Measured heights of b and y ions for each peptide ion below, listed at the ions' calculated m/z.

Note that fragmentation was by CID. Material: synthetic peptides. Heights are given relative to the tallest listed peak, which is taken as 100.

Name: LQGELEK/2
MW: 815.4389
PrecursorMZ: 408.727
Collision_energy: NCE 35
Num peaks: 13
147.113 5 y1
242.150 33 b2
276.155 3 y2
288.155 1 y5(2+)
299.171 2 b3
352.185 8 y6(2+)
389.239 4 y3
428.214 3 b4
518.282 4 y4
541.298 1 b5
575.304 100 y5
670.341 7 b6
703.362 8 y6

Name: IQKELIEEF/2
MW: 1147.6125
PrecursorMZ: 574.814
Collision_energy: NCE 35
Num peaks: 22
166.086 16 y1
242.150 38 b2
250.147 1 b4(2+)
295.129 17 y2
306.689 1 b5(2+)
363.231 1 b6(2+)
370.245 6 b3
424.171 30 y3
427.753 10 b7(2+)
454.242 1 y7(2+)
492.274 88 b8(2+)
499.287 12 b4
518.271 15 y8(2+)
537.255 25 y4
612.372 39 b5
650.340 7 y5
725.456 100 b6
779.382 17 y6
854.498 59 b7
907.477 100 y7
983.541 30 b8
1035.536 9 y8

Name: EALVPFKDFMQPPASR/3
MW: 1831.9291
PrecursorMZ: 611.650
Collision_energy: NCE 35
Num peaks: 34
175.119 1 y1
201.087 3 b2
215.624 1 y4(2+)
262.151 1 y2
264.150 4 y5(2+)
314.171 4 b3
328.180 2 y6(2+)
333.188 2 y3
393.231 1 b7(2+)
393.700 1 y7(2+)
413.239 6 b4
430.241 3 y4
510.292 3 b5
524.279 3 b9(2+)
527.294 21 y5
588.795 9 y10(2+)
589.799 10 b10(2+)
653.829 6 b11(2+)
655.352 3 y6
657.361 1 b6
702.355 8 b12(2+)
710.856 100 y12(2+)
750.881 2 b13(2+)
760.390 8 y13(2+)
785.456 2 b7
816.932 6 y14(2+)
852.451 1 y15(2+)
900.483 1 b8
933.461 1 y8
1047.551 1 b9
1048.488 1 y9
1176.583 1 y10
1178.591 1 b10
1306.650 1 b11

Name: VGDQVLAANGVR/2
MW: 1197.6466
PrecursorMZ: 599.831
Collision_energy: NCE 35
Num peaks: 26
175.119 2 y1
272.124 6 b3
274.187 2 y2
294.167 1 y6(2+)
331.209 8 y3
350.709 1 y7(2+)
400.183 15 b4
400.243 15 y8(2+)
445.252 22 y4
464.272 6 y9(2+)
499.251 32 b5
516.289 42 y5
521.786 3 y10(2+)
550.296 2 y11(2+)
587.326 57 y6
612.335 12 b6
683.372 18 b7
700.410 100 y7
754.409 9 b8
799.478 23 y8
868.452 4 b9
925.474 2 b10
927.537 3 y9
1024.542 4 b11
1042.564 1 y10
1099.585 1 y11

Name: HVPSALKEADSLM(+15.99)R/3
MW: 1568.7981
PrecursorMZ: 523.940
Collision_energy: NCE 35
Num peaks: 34
175.119 1 y1
211.113 1 b4(2+)
218.123 1 y3(2+)
237.135 18 b2
303.174 1 b6(2+)
319.152 1 y5(2+)
322.154 1 y2
334.187 1 b3
354.671 1 y6(2+)
367.221 1 b7(2+)
419.192 2 y7(2+)
421.219 1 b4
431.743 5 b8(2+)
435.238 2 y3
467.261 4 b9(2+)
483.240 2 y8(2+)
492.257 7 b5
524.775 1 b10(2+)
568.291 1 b11(2+)
575.300 1 y10(2+)
605.341 5 b6
624.833 2 b12(2+)
637.297 4 y5
667.343 100 y12(2+)
698.350 2 b13(2+)
708.334 4 y6
716.877 7 y13(2+)
733.436 2 b7
837.377 5 y7
862.478 1 b8
933.515 1 b9
965.472 1 y8
1078.556 1 y9
1149.593 1 y10

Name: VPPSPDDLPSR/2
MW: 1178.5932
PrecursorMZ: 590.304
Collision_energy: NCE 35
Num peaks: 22
175.119 1 y1
197.128 5 b2
262.151 1 y2
294.161 1 y5(2+)
294.181 1 b3
359.204 2 y3
381.213 3 b4
400.201 4 y7(2+)
443.717 1 y8(2+)
472.288 11 y4
478.266 1 b5
492.243 16 y9(2+)
540.770 100 y10(2+)
702.342 1 y6
708.320 5 b7
799.394 10 y7
821.404 1 b8
886.427 2 y8
918.457 1 b9
983.479 48 y9
1005.489 1 b10
1080.532 1 y10